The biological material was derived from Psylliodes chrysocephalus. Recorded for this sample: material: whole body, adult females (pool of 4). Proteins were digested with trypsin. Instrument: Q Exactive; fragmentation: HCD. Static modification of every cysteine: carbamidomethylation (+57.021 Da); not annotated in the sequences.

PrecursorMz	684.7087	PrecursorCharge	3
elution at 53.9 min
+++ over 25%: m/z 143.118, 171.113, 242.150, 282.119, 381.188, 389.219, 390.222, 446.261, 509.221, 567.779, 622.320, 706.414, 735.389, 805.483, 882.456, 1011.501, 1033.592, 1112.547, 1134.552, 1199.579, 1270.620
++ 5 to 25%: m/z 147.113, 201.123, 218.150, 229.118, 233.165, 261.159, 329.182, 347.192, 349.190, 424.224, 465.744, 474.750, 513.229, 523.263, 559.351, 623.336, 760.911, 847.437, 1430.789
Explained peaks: [(147.113, "y1"), (218.150, "y2"), (347.192, "y3"), (446.261, "y4"), (559.351, "y5"), (706.414, "y6"), (805.483, "y7"), (1033.592, "y9"), (1430.789, "y13"), (242.150, "b2"), (523.263, "b5"), (847.437, "b8"), (424.224, "b8^2"), (474.750, "b9^2"), (1134.552, "b11"), (567.779, "b11^2"), (201.123, "y2-NH3"), (329.182, "y3-H2O"), (465.744, "b9-H2O^2"), (229.118, "DI internal"), (233.165, "FI-CO internal"), (261.159, "FI internal"), (282.119, "GSH internal"), (381.188, "GSHV internal"), (513.229, "PQTAD internal")]
Rank 1: LQGSHVPQTADIVFIVEAK - confident
Modified residues: none
Molecular formula: C93H150N24O28
Monoisotopic mass: 2051.1051 Da
Precursor mass error: -0.4 ppm
Matched intensity: 50%
Bonds covered: 14 of 18
Protein's organism: Psylliodes chrysocephalus
Precursor neutral mass: 2051.104 Da
Order not fixed by the main ion series: L1-Q2, G3-H5, P7-Q8